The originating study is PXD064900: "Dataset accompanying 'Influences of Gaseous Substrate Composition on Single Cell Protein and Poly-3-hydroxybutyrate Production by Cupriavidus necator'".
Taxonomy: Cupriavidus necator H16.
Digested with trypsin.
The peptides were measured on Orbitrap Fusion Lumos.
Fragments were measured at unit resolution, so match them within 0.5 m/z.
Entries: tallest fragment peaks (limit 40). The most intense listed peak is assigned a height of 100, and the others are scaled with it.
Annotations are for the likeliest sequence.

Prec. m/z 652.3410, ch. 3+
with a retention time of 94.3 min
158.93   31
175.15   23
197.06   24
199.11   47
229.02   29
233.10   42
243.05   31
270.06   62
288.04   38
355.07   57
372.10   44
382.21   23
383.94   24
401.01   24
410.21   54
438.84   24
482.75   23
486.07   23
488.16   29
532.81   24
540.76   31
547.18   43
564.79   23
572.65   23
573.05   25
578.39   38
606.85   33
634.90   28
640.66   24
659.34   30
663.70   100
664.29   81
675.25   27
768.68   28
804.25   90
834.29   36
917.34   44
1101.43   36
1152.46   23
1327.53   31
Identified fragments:
175.15 → y1+ +R
547.18 → y4+ +DQE
675.25 → y5+ +Q
804.25 → y6+ +E
917.34 → y7+ +I
1101.43 → y9+ +AL
663.70 → y11++ +PK
834.29 → y14++ +LEV
158.93 → b2+ +AS
288.04 → b3+ +E
401.01 → b4+ +L
640.66 → b12++
270.06 → b3-H2O+
Candidates, best first:
1. ASELEVPKALIEQDQER (confident, 99%)
PTMs: none
Elemental formula: C83H139N23O31
Monoisotopic mass: 1954.0007 Da
Protein match: Trigger factor (tig, Q0KBK5)
Neutral mass: 1954.001 Da
Order not fixed by the main ion series: A1-S2, E5-V6, P7-K8, A9-L10, D14-E16